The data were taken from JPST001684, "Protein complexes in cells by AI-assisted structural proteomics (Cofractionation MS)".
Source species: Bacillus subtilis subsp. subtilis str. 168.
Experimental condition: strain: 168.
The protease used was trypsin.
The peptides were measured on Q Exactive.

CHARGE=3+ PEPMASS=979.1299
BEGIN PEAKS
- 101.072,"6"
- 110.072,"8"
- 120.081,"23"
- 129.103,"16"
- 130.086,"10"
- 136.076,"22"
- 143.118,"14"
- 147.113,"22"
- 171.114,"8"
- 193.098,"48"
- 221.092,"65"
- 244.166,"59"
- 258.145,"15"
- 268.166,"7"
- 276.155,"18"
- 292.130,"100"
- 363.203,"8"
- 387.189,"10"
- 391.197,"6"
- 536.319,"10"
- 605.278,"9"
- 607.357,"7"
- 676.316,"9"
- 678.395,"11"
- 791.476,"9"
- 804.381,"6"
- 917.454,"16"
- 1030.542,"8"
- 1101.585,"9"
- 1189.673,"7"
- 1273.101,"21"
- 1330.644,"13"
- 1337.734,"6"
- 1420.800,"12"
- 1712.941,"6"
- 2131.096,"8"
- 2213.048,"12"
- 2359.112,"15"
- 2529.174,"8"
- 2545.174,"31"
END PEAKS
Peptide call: GYAVGQFNLNNLEFTQAILQAAEEEK with a calcium ion in place of two protons (+37.947 Da) (unlocalised)
Confidence: 0.40
Assignments: Imm-Q = 101.072 | Imm-F = 120.081 | y1-H2O = 129.103 | y1-NH3 = 130.086 | Imm-Y = 136.076 | internal AV-CO = 143.118 | y1 = 147.113 | internal AV = 171.114 | a2 = 193.098 | b2 = 221.092 | y2-H2O = 258.145 | y2 = 276.155 | b3 = 292.130 | a4 = 363.203 | y3-H2O = 387.189 | b4 = 391.197 | y5 = 605.278 | y6 = 676.316 | y7 = 804.381 | y8 = 917.454 | y9 = 1030.542 | y10 = 1101.585 | y22++ = 1273.101 | y19 = 2213.048 | y22 = 2545.174